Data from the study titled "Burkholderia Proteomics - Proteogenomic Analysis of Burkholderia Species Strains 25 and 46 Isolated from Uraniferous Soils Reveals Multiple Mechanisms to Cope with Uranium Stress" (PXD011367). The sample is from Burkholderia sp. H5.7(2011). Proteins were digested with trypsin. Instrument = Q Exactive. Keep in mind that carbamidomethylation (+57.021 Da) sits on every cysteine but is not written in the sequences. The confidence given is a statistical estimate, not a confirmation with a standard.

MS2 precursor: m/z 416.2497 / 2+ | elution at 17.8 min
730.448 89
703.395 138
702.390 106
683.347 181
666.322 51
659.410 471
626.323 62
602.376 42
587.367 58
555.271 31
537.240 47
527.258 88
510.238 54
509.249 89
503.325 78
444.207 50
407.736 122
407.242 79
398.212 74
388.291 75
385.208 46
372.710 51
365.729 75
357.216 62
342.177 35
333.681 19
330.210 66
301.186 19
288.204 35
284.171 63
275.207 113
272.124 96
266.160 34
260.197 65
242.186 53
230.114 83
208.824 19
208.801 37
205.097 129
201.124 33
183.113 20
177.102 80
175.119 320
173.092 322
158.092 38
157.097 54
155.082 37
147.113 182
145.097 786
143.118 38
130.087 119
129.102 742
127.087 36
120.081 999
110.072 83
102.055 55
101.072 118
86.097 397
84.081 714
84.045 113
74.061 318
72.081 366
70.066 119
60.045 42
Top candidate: TAGVDIKK [99%]
Molecular formula: C36H66N10O12 | Calculated mass: 830.4862 Da | Precursor mass error: -1.6 ppm | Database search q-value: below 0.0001
Peaks accounted for: a2 145.097, y1-18 129.102, imm. K-17 84.081, y6 659.410, imm. L/I 86.097, imm. V 72.081, b2 173.092, a1 74.061, y1 147.113, prec-17(2+) 407.736, y1-17 130.087, y2 275.207, int. GVD 272.124, y7 730.448, b3 230.114, prec-18(2+) 407.242, y4 503.325, y7(2+) 365.729, y3 388.291, y6(2+) 330.210, y7-17(2+) 357.216, int. GV 157.097, int. IK 242.186, b5 444.207, int. GVDI 385.208, y5 602.376, b2-18 155.082